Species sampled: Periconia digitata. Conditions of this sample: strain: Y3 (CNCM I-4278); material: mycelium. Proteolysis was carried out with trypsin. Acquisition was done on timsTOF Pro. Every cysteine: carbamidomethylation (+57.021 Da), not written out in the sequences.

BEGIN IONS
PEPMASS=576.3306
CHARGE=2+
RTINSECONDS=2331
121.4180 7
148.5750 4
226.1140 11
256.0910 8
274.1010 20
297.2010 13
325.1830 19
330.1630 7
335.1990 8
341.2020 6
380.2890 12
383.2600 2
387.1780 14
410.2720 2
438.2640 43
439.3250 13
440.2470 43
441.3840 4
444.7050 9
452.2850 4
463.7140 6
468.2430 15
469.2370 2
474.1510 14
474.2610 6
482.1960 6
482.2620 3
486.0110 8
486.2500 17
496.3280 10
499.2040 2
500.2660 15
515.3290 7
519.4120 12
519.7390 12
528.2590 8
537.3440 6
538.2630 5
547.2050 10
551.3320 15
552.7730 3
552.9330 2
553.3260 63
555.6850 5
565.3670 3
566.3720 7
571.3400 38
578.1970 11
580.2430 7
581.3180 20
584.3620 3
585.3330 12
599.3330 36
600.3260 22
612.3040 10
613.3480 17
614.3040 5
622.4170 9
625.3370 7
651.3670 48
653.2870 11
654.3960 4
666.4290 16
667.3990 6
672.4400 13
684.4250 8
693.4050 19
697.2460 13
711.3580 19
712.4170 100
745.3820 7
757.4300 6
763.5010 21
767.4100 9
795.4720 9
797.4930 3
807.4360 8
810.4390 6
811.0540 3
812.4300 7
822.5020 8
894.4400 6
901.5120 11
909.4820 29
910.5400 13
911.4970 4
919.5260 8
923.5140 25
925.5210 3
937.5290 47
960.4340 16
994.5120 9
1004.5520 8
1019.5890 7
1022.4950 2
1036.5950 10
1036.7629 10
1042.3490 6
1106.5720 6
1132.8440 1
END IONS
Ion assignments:
  256.0910 b3-H2O
  274.1010 b3
  325.1830 y4-H2O
  330.1630 internal-SEI
  439.3250 internal-IVLI
  440.2470 y5
  468.2430 b5-H2O
  486.2500 b5
  553.3260 y6
  571.3400 a6
  581.3180 b6-H2O
  599.3330 b6
  684.4250 a7
  712.4170 b7
  919.5260 b10-H2O
  937.5290 b10
  1036.5950 b11
Match: GSEIVLIPAGVP (confidence 99%)
PTMs: none | Elemental formula: C53H90N12O16 | Share of listed intensity explained: 37% | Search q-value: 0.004 | Source protein: Malate dehydrogenase (PDIGIT_LOCUS4248, A0A9W4UA77) | Protein positions: 92-103 | Taxon: Periconia digitata | Observed mass: 1150.647 Da | Cleavage: one end was not made by the enzyme | Order taken from the database: G1-E3, I4-V5, P8-G10